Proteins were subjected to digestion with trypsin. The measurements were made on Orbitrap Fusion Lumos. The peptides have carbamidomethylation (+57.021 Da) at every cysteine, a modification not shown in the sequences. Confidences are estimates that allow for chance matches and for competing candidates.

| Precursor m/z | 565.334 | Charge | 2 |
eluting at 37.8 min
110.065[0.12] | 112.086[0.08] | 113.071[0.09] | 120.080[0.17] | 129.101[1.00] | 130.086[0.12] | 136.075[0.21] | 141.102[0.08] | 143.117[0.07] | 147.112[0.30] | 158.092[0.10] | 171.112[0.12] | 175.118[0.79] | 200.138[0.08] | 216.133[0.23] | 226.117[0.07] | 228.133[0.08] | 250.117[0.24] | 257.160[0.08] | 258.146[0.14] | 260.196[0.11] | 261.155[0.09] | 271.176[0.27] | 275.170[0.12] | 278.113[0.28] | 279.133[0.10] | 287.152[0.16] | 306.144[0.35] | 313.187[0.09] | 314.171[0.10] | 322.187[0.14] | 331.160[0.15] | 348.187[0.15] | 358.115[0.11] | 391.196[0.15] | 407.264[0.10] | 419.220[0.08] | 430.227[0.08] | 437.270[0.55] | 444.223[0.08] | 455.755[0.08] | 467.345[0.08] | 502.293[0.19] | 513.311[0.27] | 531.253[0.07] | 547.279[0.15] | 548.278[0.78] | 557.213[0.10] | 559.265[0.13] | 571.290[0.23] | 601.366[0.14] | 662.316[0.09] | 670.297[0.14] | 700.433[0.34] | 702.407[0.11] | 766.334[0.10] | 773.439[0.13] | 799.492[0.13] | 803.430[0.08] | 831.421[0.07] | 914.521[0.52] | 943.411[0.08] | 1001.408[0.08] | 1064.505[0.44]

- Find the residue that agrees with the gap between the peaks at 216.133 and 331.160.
  A residue mass of 115.027, that of aspartate (D), matches the observed gap of 115.027.

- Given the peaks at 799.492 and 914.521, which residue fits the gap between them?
  The observed gap, 115.029, agrees with the residue mass of aspartate (D), 115.027.

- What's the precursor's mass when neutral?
  Applying (m/z − 1.00728) × 2 yields 1128.653 Da.

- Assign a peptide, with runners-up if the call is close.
  SKDVVVNIQK
Assignment confidence: 0.99

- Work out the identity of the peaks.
  129.10: y1-H2O; 914.52: y8; 700.43: y6; 147.11: y1; 216.13: b2; 502.29: y4; 331.16: b3; 258.15: y2-NH3; 601.37: y5; 799.49: y7; 130.09: y1-NH3; 275.17: y2; 314.17: int. DVV; 313.19: int. VVN; 257.16: y2-H2O; 430.23: b4

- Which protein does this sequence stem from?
  Nuclear migration protein nudC (g.17563, A0A1B6G6G7, Cuerna arida), residues 21 to 30.

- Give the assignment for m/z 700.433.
  m/z 700.433 is assigned as y6, that is, the last 6 residues (VVNIQK), charge 1+.

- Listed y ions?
  y1, y2, y4, y5, y6, y7 and y8.

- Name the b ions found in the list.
  b2, b3 and b4.